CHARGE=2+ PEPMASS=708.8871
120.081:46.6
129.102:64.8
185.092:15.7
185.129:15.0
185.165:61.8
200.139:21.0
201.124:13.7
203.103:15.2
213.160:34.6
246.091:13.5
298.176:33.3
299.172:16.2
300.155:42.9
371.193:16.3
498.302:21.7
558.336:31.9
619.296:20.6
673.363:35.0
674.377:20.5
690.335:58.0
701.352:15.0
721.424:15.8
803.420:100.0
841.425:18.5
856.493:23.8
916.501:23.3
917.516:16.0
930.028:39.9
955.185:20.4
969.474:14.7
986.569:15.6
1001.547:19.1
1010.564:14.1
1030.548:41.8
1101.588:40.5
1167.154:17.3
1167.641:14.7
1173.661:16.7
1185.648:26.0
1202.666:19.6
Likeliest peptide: TTLANIIANAVGCR
Posterior probability: 0.99
Elemental formula: C59H105N19O19S | Calculated monoisotopic mass: 1415.7555 Da | Explained intensity: 33% | Backbone bonds with an ion: 7 of 13 | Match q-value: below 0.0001 | Organism: Akkermansia muciniphila | Observed mass: 1415.760 Da | Order not shown by the fragments: N9-R14
Interpreted peaks: 185.09: b2-H2O, 203.10: b2, 298.18: b3-H2O, 299.17: int LAN, 619.30: y6, 690.34: y7, 803.42: y8, 916.50: y9, 1030.55: y10, 1101.59: y11

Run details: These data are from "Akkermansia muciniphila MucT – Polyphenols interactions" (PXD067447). Sample source (organism): Akkermansia muciniphila ATCC BAA-835. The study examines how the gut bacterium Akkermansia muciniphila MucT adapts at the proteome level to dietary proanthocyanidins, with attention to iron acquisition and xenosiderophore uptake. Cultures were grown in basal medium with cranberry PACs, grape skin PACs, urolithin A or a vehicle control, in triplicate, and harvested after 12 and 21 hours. Recorded for this sample: strain: MucT (ATCC BAA-835); material: cells; medium: basal medium; treatment: vehicle control; time: 12 h. The protein sample was treated with trypsin for digestion. Acquisition details: instrument Orbitrap Exploris 480, fragmentation HCD.